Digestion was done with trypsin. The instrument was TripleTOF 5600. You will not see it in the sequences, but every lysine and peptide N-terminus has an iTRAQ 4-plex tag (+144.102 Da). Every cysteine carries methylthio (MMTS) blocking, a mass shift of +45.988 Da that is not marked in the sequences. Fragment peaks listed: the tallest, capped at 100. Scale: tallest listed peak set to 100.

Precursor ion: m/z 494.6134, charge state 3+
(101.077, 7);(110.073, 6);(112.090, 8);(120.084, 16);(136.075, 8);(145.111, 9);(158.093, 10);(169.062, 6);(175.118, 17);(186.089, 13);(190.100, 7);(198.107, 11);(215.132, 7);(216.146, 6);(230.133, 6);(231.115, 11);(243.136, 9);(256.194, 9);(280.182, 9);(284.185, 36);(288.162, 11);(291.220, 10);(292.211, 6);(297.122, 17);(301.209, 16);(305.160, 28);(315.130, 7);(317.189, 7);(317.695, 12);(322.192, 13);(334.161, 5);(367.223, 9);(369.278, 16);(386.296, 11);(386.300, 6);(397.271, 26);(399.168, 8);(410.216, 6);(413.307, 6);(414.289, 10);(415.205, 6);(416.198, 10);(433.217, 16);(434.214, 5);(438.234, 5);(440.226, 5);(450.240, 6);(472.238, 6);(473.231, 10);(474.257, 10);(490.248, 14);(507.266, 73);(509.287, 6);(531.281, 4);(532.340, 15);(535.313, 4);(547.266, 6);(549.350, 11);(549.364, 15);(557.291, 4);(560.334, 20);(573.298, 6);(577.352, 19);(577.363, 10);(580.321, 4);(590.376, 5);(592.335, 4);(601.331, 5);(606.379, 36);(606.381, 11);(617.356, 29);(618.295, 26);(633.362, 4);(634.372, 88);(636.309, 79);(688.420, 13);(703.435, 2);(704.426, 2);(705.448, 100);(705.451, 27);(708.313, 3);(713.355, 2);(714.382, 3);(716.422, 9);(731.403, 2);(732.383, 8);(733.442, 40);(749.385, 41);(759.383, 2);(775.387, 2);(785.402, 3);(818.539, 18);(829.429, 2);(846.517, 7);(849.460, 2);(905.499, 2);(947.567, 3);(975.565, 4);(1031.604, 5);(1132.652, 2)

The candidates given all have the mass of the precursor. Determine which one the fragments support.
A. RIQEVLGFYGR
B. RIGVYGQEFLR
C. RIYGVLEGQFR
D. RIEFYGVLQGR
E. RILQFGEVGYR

C - RIYGVLEGQFR.

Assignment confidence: 99%
Marked peaks:
136.075  immonium Y
158.093  y(1)-NH3
175.118  y(1)
280.182  b(3)-H2O++
301.209  b(1)
305.160  y(2)-NH3
315.130  internal EGQ
317.695  b(4)++
322.192  y(2)
367.223  b(5)++
386.300  a(2)
397.271  b(2)-NH3
414.289  b(2)
433.217  y(3)-NH3
450.240  y(3)
490.248  y(4)-NH3
507.266  y(4)
549.364  a(3)
560.334  b(3)-NH3
577.363  b(3)
606.381  a(4)
617.356  b(4)-NH3
618.295  y(5)-H2O
634.372  b(4)
636.309  y(5)
705.448  a(5)
716.422  b(5)-NH3
733.442  b(5)
749.385  y(6)
846.517  b(6)
905.499  y(8)
975.565  b(7)